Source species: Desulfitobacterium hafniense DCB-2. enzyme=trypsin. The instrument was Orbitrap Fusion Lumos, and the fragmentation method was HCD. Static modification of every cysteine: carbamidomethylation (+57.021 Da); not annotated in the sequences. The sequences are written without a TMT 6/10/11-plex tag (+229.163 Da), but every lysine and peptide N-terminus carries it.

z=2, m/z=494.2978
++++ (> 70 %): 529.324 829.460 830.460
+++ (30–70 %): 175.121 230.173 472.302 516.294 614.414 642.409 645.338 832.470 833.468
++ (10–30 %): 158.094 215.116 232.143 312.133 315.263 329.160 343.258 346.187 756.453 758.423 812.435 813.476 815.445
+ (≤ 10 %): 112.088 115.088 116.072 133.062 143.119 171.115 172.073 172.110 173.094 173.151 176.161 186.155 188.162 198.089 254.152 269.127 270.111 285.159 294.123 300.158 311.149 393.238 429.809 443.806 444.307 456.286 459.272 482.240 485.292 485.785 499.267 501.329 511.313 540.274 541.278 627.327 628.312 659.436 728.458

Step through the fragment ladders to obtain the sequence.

The precursor m/z of 494.2978 at charge 2+ translates to a neutral mass of 986.581 Da.

From the C-terminus, the y series, with water plus one proton (19.018) as its origin:
y1 175.121: +156.103 = R
y2 232.143: +57.022 = G
y3 346.187: +114.044 = N
y4 459.272: +113.085 = L/I
y5 516.294: +57.022 = G
y6 645.338: +129.044 = E
From the last y ion up to MH+: 342.25 = L/I with the terminal +229.16

With a proton (1.007) as the starting point, the b ladder from the N-terminus reads:
b1 343.258: +342.251 = L/I with the terminal +229.16
b2 472.302: +129.044 = E
b3 529.324: +57.022 = G
b4 642.409: +113.085 = L/I
b5 756.453: +114.044 = N
b6 813.476: +57.023 = G
Remaining mass between the last b ion and MH+ - H2O: 156.10 = R

The peptide assignment is LEGINGR, for which the calculated mass is 986.571 Da. These steps cannot tell L from I.

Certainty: secure, 99%
Annotated peaks:
- 112.088: R-NH3 immonium
- 143.119: int. GI-CO
- 158.094: y1-NH3
- 171.115: int. GI
- 172.073: int. NG
- 175.121: y1
- 215.116: y2-NH3
- 230.173: cleaved tag
- 232.143: y2
- 285.159: int. GIN
- 300.158: int. EGI
- 315.263: a1
- 329.160: y3-NH3
- 343.258: b1
- 346.187: y3
- 444.307: a2
- 459.272: y4
- 472.302: b2
- 485.292: precursor-H2O 2+
- 485.785: precursor-NH3 2+
- 499.267: y5-NH3
- 501.329: a3
- 511.313: b3-H2O
- 516.294: y5
- 529.324: b3
- 614.414: a4
- 627.327: y6-H2O
- 628.312: y6-NH3
- 642.409: b4
- 645.338: y6
- 728.458: a5
- 756.453: b5
- 813.476: b6